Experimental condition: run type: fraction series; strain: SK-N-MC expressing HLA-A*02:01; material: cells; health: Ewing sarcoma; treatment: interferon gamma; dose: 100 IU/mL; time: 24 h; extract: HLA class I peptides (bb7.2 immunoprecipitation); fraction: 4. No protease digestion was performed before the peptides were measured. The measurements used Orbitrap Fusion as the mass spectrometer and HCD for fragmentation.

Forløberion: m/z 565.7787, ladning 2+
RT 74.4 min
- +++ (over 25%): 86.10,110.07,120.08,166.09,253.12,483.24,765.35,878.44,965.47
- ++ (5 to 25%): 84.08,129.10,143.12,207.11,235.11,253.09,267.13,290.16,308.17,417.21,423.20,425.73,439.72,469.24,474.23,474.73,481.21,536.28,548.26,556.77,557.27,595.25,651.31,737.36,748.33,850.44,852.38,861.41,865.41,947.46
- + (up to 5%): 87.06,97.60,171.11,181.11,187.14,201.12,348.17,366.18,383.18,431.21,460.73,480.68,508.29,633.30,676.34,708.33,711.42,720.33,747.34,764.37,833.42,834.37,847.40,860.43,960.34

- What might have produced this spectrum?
  1. GIHDLDNISF, 0.99

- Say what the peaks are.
  86.10 (immonium L/I); 87.06 (immonium N); 110.07 (immonium H); 120.08 (immonium F); 143.12 (a_2); 166.09 (y_1); 171.11 (b_2); 201.12 (internal IS); 235.11 (y_2-H2O); 253.09 (internal HD); 253.12 (y_2); 290.16 (b_3-H2O); 308.17 (b_3); 366.18 (internal IHD); 383.18 (b_7++); 423.20 (b_4); 431.21 (b_8-NH3++); 439.72 (b_8++); 474.23 (b_9-H2O++); 474.73 (b_9-NH3++); 481.21 (internal HDLD); 483.24 (b_9++); 508.29 (a_5); 536.28 (b_5); 556.77 (precursor-H2O++); 557.27 (precursor-NH3++); 633.30 (b_6-H2O); 651.31 (b_6); 737.36 (a_7); 747.34 (b_7-H2O); 748.33 (b_7-NH3); 765.35 (b_7); 850.44 (a_8); 860.43 (b_8-H2O); 861.41 (b_8-NH3); 878.44 (b_8); 947.46 (b_9-H2O); 965.47 (b_9)

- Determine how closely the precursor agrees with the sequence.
  Against the calculated m/z of 565.7775, the error is +2.2 ppm.

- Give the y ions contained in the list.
  y1 and y2.